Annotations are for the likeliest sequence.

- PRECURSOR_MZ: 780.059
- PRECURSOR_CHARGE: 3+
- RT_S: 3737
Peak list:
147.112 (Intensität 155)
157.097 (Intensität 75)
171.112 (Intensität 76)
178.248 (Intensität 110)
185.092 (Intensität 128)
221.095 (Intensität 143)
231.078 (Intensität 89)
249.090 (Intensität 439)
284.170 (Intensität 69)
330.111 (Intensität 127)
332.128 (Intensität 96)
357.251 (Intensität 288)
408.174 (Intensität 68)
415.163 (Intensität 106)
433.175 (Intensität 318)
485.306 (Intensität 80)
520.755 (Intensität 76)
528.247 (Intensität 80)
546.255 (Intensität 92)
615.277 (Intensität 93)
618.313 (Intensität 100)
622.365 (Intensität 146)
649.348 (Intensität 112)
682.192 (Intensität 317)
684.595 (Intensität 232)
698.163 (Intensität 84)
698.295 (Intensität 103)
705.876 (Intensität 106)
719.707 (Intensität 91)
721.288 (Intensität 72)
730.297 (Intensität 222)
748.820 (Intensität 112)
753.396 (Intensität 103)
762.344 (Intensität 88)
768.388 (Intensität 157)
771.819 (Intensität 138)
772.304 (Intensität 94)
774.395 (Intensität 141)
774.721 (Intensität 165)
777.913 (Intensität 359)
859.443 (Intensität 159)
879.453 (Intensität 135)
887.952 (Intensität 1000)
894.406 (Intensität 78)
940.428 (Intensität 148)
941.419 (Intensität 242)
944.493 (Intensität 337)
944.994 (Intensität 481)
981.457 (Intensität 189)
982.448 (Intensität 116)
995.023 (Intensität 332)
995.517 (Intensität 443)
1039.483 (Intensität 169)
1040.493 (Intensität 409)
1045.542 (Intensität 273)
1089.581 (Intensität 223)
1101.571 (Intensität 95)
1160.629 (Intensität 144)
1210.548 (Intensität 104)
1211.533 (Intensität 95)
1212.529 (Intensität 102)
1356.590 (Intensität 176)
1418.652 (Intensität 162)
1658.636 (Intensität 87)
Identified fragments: [(147.11, "y1"), (357.25, "y3"), (485.31, "y5"), (622.37, "y6"), (1089.58, "y11"), (1160.63, "y12"), (649.35, "y13 2+"), (705.88, "y14 2+"), (777.91, "y16 2+"), (859.44, "y17 2+"), (887.95, "y18 2+"), (944.49, "y19 2+"), (995.02, "y20 2+"), (1045.54, "y21 2+"), (249.09, "b2"), (879.45, "y18-NH3 2+"), (185.09, "b2-CH4SO"), (231.08, "b2-H2O"), (332.13, "b3-H2O"), (433.18, "b4-H2O"), (546.26, "b5-H2O"), (982.45, "b20-H2O 2+"), (221.10, "a2"), (774.40, "parent-NH3 3+"), (171.11, "IG internal"), (944.99, "y19 2+ isotope"), (995.52, "y20 2+ isotope")]
Rank 1: M(ox)TTTIGYGSLHAGSHSVHGAPLK
Probability correct: 99%
Calculated monoisotopic mass: 2337.1536 Da
Backbone bonds with an ion: 14 of 22

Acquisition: Experimental condition: organism: Saccharomyces cerevisiae. Enzyme: trypsin. Method used for fragmentation: HCD.